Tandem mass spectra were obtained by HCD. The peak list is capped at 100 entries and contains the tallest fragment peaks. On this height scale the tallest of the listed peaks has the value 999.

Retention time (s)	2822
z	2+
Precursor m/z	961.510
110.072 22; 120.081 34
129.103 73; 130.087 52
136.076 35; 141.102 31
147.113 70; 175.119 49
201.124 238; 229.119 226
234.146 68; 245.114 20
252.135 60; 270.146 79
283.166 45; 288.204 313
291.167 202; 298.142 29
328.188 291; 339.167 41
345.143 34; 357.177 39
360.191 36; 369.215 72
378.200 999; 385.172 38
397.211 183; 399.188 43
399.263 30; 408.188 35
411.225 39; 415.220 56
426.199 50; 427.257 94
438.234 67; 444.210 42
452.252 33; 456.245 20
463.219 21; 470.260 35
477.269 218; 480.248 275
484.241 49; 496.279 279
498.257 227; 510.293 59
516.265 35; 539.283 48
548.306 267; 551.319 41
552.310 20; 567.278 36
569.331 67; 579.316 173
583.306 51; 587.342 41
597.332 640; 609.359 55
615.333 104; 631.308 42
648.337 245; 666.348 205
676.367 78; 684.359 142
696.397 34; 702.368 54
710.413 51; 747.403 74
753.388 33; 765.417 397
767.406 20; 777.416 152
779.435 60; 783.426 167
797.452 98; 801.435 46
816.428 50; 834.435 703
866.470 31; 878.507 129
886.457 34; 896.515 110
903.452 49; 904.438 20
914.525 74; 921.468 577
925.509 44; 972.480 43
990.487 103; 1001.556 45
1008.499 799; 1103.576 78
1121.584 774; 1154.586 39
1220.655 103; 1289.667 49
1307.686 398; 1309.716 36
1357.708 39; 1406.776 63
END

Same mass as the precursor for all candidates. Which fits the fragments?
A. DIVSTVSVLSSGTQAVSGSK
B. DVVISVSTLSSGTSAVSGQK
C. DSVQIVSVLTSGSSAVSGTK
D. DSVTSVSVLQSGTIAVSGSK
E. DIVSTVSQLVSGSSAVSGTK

The peptide is DIVSTVSVLSSGTQAVSGSK (A). Ion matches (b and y): 23 for A, 11 for B, 2 for C, 7 for D and 10 for E.

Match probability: 99%
Assigned peaks: 129.10 y1-H2O, 130.09 y1-NH3, 147.11 y1, 201.12 a2, 229.12 b2, 234.15 y2, 291.17 y3, 328.19 b3, 360.19 y4-H2O, 378.20 y4, 397.21 b4-H2O, 399.26 internal VSVL, 415.22 b4, 477.27 y5, 498.26 b5-H2O, 516.27 b5, 548.31 y6, 587.34 a6, 597.33 b6-H2O, 615.33 b6, 676.37 y7, 684.36 b7-H2O, 702.37 b7, 777.42 y8, 783.43 b8-H2O, 801.44 b8, 816.43 y9-H2O, 834.44 y9, 896.52 b9-H2O, 903.45 y10-H2O, 904.44 y10-NH3, 914.53 b9, 921.47 y10, 990.49 y11-H2O, 1001.56 b10, 1008.50 y11, 1103.58 y12-H2O, 1121.58 y12, 1220.66 y13, 1289.67 y14-H2O, 1307.69 y14